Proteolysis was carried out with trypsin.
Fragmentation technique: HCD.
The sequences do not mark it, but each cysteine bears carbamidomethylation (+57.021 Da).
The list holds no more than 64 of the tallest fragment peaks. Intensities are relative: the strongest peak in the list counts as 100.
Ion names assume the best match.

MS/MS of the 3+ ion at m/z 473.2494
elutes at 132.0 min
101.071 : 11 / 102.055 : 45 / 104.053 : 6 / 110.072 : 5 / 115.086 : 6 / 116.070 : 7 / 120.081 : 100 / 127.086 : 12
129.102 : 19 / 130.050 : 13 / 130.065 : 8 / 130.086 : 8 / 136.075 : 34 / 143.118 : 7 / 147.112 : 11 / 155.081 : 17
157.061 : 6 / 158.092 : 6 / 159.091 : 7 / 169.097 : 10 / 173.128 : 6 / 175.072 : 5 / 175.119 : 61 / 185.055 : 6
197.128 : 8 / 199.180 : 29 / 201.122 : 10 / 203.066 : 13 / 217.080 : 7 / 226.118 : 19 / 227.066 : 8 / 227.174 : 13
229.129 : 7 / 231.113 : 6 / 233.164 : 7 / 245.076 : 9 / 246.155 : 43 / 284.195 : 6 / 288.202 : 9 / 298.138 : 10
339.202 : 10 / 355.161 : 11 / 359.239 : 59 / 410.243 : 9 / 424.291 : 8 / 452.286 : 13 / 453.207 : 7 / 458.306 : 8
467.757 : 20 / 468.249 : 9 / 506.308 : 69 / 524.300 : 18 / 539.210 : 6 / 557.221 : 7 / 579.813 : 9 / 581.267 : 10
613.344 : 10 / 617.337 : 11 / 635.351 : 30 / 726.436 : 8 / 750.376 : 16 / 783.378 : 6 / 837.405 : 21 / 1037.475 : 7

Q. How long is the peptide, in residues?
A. Residues: 13.

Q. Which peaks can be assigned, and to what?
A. 102.055 [imm. E], 120.081 [imm. F], 127.086 [internal GP-CO], 155.081 [internal GP], 158.092 [y1-NH3], 169.097 [internal PA], 175.072 [internal SD-CO], 175.119 [y1], 185.055 [internal SD-H2O], 199.180 [a2], 203.066 [internal SD], 217.080 [internal ES], 226.118 [internal GPA], 227.066 [internal DE-H2O], 227.174 [b2], 229.129 [y2-NH3], 245.076 [internal DE], 246.155 [y2], 284.195 [b3], 298.138 [internal PAE], 339.202 [internal LGPA], 355.161 [internal GPAE], 359.239 [y3], 424.291 [a5], 452.286 [b5], 506.308 [y4], 617.337 [y5-H2O], 635.351 [y5], 750.376 [y6], 783.378 [b8], 837.405 [y7], 1037.475 [y9]

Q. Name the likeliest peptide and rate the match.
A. ILGPAESDEFLAR
Estimated confidence: very high

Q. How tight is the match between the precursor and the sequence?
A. Calculated m/z 473.2489 implies an error of +1.0 ppm.

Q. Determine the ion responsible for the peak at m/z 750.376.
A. You are looking at y6 at m/z 750.376, which corresponds to the last 6 residues (DEFLAR), charge 1+.

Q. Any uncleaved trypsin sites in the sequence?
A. None present.

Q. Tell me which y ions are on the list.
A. y1, y2, y3, y4, y5, y6, y7 and y9.